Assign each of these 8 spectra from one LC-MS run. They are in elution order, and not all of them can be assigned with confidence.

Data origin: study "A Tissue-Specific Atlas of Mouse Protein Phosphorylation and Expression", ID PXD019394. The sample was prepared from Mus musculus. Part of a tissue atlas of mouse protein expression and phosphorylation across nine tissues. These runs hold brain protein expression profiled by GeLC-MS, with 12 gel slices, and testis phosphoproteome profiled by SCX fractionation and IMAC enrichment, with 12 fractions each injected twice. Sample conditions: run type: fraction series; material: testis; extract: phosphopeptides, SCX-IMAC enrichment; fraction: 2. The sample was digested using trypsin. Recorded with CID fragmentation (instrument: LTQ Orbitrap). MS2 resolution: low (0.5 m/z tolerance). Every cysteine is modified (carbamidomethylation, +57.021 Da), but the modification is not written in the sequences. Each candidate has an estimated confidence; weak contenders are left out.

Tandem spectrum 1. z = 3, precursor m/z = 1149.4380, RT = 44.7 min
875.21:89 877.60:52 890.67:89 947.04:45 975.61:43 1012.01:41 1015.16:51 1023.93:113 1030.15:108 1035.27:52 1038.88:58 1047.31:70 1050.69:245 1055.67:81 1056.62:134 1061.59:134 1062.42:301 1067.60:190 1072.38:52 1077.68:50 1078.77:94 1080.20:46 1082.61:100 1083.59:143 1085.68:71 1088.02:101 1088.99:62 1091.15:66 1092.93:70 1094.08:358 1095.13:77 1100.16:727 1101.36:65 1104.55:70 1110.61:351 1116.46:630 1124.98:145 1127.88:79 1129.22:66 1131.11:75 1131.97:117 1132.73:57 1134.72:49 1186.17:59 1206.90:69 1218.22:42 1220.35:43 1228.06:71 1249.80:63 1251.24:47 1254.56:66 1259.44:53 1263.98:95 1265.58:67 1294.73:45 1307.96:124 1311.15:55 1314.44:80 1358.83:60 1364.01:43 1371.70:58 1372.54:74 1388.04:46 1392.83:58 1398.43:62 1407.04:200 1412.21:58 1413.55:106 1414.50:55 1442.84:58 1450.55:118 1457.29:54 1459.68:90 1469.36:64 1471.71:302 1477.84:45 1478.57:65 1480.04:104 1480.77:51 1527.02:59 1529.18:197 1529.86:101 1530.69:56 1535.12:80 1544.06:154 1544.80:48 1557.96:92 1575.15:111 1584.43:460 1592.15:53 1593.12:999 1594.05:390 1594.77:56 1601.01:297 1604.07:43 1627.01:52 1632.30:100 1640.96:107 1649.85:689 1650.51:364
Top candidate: DDGDEEGLLTHSEEELEHS[Phospho]QDT[Phospho]DAEDGALQ isolated at M+2 0.30 or DDGDEEGLLTHS[Phospho]EEELEHS[Phospho]QDTDAEDGALQ isolated at M+2 0.20 or DDGDEEGLLTHS[Phospho]EEELEHSQDT[Phospho]DAEDGALQ isolated at M+2 0.15 or DDGDEEGLLT[Phospho]HSEEELEHS[Phospho]QDTDAEDGALQ isolated at M+2 0.10 or none of these 0.25
The fragments leave the site open.
Peak identities under the best match: 1593.12 (b28++), 1100.16 (b29+++), 1649.85 (b29++), 1116.46 (prec-H3PO4+++), 1110.61 (y29+++), 1471.71 (b25++), 1062.42 (b28+++), 1601.01 (b29-H3PO4++), 1407.04 (b24++), 1529.18 (b26++), 1544.06 (b28-H3PO4++), 1307.96 (y22++), 1131.97 (y19++), 1023.93 (y17++), 1480.04 (b26-H3PO4++), 1557.96 (b27++), 1314.44 (b22++)

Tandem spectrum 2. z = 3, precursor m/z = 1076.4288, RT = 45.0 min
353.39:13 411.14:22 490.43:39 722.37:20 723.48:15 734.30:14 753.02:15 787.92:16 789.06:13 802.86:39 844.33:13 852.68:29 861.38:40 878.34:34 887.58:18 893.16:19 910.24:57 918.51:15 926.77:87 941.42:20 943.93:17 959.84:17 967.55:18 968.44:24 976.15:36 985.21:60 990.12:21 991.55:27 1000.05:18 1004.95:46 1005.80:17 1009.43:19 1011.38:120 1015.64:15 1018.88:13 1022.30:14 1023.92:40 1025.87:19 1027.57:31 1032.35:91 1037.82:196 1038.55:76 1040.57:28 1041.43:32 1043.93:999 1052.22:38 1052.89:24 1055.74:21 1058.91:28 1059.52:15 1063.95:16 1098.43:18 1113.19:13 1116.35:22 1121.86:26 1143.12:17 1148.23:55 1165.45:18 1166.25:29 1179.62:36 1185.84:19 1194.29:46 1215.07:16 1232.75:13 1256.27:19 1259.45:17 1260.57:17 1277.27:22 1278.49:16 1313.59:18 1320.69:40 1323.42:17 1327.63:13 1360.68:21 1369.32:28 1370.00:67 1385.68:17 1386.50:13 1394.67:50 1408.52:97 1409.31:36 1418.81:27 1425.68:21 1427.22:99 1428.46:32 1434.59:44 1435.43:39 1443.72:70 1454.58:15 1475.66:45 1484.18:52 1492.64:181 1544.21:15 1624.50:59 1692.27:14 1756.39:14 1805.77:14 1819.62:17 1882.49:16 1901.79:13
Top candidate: LEETEVRS[Phospho]VAS[Phospho]NQSEMEYSS[Phospho]LQDMPK 0.50 or LEETEVRS[Phospho]VASNQS[Phospho]EMEYSS[Phospho]LQDMPK 0.20 or LEETEVRSVAS[Phospho]NQS[Phospho]EMEYSS[Phospho]LQDMPK 0.05 or LEETEVRS[Phospho]VAS[Phospho]NQSEMEYS[Phospho]SLQDMPK 0.05 or none of these 0.20
The fragments leave the site open.
Peak identities under the best match: 1043.93 (prec-H3PO4+++), 1492.64 (b24++), 1427.22 (b23++), 1408.52 (y11), 926.77 (b16-H3PO4++), 1443.72 (b24-H3PO4++), 985.21 (y8), 1624.50 (y13), 910.24 (b15++), 1148.23 (y9), 1194.29 (b10), 861.38 (b15-H3PO4++), 1320.69 (b22-H3PO4++), 1040.57 (b17++), 991.55 (b17-H3PO4++), 1121.86 (b18++), 1052.89 (y17++), 1277.27 (y10), 1116.35 (b19-H3PO4++)

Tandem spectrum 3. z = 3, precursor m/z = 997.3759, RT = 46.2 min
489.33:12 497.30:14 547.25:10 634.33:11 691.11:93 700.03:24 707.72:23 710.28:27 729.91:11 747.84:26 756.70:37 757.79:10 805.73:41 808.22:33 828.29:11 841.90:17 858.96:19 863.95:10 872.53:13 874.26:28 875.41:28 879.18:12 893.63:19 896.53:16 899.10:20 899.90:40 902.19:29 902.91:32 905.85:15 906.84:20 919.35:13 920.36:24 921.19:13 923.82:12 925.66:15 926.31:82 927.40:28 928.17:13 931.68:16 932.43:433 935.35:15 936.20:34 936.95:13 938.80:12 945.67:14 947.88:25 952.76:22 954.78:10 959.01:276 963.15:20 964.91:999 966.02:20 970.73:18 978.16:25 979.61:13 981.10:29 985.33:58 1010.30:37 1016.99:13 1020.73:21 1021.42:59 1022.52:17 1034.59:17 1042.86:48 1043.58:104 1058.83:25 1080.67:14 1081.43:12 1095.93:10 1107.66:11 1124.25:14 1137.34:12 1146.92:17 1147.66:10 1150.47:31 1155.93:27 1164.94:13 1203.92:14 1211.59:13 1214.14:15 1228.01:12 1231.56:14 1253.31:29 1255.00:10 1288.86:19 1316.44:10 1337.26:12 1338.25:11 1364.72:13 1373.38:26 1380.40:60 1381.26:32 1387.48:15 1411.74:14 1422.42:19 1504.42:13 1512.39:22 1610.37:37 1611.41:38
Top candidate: unknown

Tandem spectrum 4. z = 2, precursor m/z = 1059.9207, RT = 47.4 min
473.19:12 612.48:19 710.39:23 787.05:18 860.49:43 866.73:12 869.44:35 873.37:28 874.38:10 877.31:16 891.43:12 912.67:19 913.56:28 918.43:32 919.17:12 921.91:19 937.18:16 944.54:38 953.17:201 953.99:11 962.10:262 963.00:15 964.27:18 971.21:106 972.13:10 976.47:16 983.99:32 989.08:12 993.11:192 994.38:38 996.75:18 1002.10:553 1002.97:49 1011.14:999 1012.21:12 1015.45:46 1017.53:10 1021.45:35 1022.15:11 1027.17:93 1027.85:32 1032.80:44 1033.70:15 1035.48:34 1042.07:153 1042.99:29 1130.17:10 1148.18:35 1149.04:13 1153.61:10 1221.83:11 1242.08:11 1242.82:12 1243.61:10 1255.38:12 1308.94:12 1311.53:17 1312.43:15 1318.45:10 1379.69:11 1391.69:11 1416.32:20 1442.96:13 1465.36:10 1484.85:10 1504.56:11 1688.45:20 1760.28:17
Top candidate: WPFSGKTS[Phospho]PSSS[Phospho]PASLS[Phospho]R 0.20 or WPFSGKTSPS[Phospho]SS[Phospho]PASLS[Phospho]R 0.20 or WPFSGKTS[Phospho]PSSS[Phospho]PAS[Phospho]LSR 0.20 or WPFSGKTSPS[Phospho]SS[Phospho]PAS[Phospho]LSR 0.20 or none of these 0.20
The fragments leave the site open.
Peak identities under the best match: 1011.14 (prec-H3PO4++), 953.17 (y9-H3PO4 or b8-H2O), 971.21 (b8), 1148.18 (y10), 869.44 (y16-H3PO4++), 873.37 (b8-H3PO4), 710.39 (y6), 1688.45 (y15), 1149.04 (y10 iso1), 1318.45 (y12-H3PO4), 972.13 (b8 iso1), 874.38 (b8-H3PO4 iso1)

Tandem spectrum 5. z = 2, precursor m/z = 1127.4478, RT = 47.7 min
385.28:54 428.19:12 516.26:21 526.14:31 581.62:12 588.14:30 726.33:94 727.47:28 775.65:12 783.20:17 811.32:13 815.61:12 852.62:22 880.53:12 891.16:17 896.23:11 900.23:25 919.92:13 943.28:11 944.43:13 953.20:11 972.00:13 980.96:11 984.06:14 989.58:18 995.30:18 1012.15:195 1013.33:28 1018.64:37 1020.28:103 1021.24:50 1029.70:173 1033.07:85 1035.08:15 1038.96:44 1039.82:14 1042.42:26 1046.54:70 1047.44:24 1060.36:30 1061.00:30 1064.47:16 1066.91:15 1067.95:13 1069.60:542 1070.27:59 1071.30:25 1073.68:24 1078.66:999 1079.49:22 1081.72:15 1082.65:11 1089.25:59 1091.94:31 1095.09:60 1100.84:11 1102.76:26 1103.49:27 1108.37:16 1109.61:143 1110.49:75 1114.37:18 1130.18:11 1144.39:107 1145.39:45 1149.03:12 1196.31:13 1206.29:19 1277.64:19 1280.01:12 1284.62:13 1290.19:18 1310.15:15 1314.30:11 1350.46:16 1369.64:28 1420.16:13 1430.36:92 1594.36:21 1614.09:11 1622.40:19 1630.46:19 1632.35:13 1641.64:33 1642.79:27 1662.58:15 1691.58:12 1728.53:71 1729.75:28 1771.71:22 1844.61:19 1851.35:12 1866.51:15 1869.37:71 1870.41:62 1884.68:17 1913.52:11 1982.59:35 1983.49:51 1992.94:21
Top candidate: RS[Phospho]SDSGLCS[Phospho]PPGS[Phospho]PLMLPR 0.60 or RSS[Phospho]DSGLCS[Phospho]PPGS[Phospho]PLMLPR 0.35
The fragments leave the site open.
Peak identities under the best match: 1078.66 (prec-H3PO4++), 1012.15 (b9-H3PO4), 1144.39 (y10), 726.33 (y6), 1430.36 (b13-H3PO4), 1728.53 (y15), 1869.37 (b16), 1046.54 (y10-H3PO4), 1870.41 (b16 iso1), 385.28 (y3), 1983.49 (b17 iso1), 1145.39 (y10 iso1), 1982.59 (b17), 1641.64 (y14), 526.14 (b4), 727.47 (y6 iso1), 1013.33 (b9-H3PO4 iso1), 1642.79 (y14 iso1), 1771.71 (b16-H3PO4), 516.26 (y4), 1206.29 (b11-H3PO4), 1884.68 (b17-H3PO4), 428.19 (b4-H3PO4)

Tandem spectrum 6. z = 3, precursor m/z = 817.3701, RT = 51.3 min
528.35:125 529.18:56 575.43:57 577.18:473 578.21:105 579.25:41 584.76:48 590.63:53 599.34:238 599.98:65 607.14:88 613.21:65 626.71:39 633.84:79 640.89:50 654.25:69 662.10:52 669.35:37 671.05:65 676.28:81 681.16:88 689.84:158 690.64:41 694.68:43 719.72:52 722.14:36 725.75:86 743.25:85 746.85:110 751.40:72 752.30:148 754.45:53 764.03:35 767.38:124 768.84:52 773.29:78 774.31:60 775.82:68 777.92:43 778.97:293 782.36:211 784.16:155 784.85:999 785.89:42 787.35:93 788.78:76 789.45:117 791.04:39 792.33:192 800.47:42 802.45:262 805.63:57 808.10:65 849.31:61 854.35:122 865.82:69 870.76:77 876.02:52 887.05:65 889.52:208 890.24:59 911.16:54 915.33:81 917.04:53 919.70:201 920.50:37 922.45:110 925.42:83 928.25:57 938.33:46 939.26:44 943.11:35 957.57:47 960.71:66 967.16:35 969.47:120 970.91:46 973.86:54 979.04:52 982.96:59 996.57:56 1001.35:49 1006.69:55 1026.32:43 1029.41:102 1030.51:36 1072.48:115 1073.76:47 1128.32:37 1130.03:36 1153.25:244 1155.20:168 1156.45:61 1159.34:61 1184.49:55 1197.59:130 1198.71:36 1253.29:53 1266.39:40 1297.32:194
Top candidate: TRT[Phospho]PAS[Phospho]INAT[Phospho]PANINLADLTR 0.65 or T[Phospho]RT[Phospho]PASINAT[Phospho]PANINLADLTR 0.20 or T[Phospho]RTPAS[Phospho]INAT[Phospho]PANINLADLTR 0.10
The fragments leave the site open.
Peak identities under the best match: 784.85 (prec-H3PO4+++), 802.45 (y7), 599.34 (y11++), 782.36 (y14++), 889.52 (b16-H3PO4++), 689.84 (y12++), 1197.59 (y11), 789.45 (b7-H3PO4), 1072.48 (b9), 922.45 (y16++), 1029.41 (y9), 607.14 (b5), 725.75 (y13++), 915.33 (y8), 775.82 (b14-H3PO4++), 575.43 (y5), 1001.35 (b8), 1030.51 (y9 iso1), 1198.71 (y11 iso1)

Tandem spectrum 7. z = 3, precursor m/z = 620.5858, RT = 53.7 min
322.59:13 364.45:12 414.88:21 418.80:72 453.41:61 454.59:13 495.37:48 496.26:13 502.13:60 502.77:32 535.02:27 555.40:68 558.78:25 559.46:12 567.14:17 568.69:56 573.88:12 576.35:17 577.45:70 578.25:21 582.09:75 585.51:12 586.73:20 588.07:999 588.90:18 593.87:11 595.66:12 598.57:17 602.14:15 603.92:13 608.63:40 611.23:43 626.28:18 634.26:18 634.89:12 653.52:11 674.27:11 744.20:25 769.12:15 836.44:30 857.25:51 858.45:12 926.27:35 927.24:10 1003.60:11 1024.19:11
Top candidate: KPS[Phospho]S[Phospho]PSLS[Phospho]PLMGFGSK 0.65 or KPSS[Phospho]PS[Phospho]LS[Phospho]PLMGFGSK 0.05 or none of these 0.30
The fragments leave the site open.
Peak identities under the best match: 588.07 (prec-H3PO4+++), 418.80 (y8++), 453.41 (y9-H3PO4++), 502.13 (y9++), 568.69 (b10-H3PO4++), 495.37 (y5), 926.27 (b8-H3PO4), 836.44 (y8), 558.78 (y10++), 744.20 (b6), 496.26 (y5 iso1), 927.24 (b8-H3PO4 iso1)

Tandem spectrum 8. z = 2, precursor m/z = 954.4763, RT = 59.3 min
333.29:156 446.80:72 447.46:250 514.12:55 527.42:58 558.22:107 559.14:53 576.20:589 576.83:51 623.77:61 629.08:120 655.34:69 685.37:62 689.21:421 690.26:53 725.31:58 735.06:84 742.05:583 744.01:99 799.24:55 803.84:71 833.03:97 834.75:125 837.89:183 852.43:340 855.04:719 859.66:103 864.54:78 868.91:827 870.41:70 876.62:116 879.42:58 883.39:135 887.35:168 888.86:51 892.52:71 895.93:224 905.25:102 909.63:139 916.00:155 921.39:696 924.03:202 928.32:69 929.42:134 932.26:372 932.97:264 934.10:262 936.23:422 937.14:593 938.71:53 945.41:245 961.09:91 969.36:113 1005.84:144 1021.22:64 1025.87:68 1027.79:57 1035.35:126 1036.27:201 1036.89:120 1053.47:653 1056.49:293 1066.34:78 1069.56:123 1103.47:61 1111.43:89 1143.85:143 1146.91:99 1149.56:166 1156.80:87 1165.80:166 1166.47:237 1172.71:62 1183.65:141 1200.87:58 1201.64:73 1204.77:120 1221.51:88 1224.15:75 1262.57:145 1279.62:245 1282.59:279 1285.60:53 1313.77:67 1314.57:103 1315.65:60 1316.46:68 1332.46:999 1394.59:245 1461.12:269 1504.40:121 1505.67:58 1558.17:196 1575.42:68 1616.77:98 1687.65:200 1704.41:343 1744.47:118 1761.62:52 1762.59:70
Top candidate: [Carbamyl]-QLTQDLLNSYIENEGK 0.90
Modified residues: carbamylation on the N-terminus
Peak identities: 1332.46 (b11), 868.91 (y15++), 1053.47 (y9), 576.20 (y5), 742.05 (b6), 689.21 (y6), 852.43 (y7), 1056.49 (b9), 945.41 (prec-H2O++), 1279.62 (y11), 1394.59 (y12), 1166.47 (y10), 1687.65 (b14-NH3), 333.29 (y3), 1262.57 (y11-NH3), 1035.35 (y9-H2O), 629.08 (b5), 969.36 (b8), 558.22 (y5-H2O), 1314.57 (b11-H2O), 1201.64 (b10-H2O), 1762.59 (b15 iso1), 1505.67 (y13-NH3), 725.31 (b6-NH3), 527.42 (y9++), 514.12 (b4), 690.26 (y6 iso1), 1761.62 (b15)